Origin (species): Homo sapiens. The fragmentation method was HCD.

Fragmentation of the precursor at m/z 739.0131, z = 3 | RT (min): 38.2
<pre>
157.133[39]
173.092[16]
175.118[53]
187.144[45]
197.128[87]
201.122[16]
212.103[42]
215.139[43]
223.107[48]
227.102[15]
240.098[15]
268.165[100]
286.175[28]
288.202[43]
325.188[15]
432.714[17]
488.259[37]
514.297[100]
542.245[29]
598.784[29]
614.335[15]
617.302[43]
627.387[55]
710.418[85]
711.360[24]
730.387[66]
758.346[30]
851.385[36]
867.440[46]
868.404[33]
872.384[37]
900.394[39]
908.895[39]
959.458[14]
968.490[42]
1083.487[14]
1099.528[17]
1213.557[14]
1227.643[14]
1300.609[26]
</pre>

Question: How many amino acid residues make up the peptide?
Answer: Peptide length = 20 residues.

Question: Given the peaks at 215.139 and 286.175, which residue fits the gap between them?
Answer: The gap comes to 71.036. The residue that fits is alanine (A), residue mass 71.037.

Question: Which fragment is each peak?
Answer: y(1) (175.118) | y(4) (488.259) | y(5) (617.302) | y(6) (730.387) | y(7) (867.440) | y(8) (968.490) | y(9) (1099.528) | y(10) (1213.557) | y(11) (1300.609) | y(13)(2+) (758.346) | y(15)(2+) (851.385) | y(16)(2+) (908.895) | b(2) (215.139) | b(3) (286.175) | b(5) (514.297) | y(10)-NH3(2+) (598.784) | y(16)-NH3(2+) (900.394) | b(2)-H2O (197.128) | b(3)-H2O (268.165) | a(2) (187.144) | int. TA (173.092)

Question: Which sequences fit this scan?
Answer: ITAIDGENTSNMTHLEAQNR
Est. probability: 0.90

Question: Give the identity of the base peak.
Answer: m/z 514.297, ion b(5), the first 5 residues (ITAID), charge 1+.

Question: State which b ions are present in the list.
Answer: b2, b3 and b5.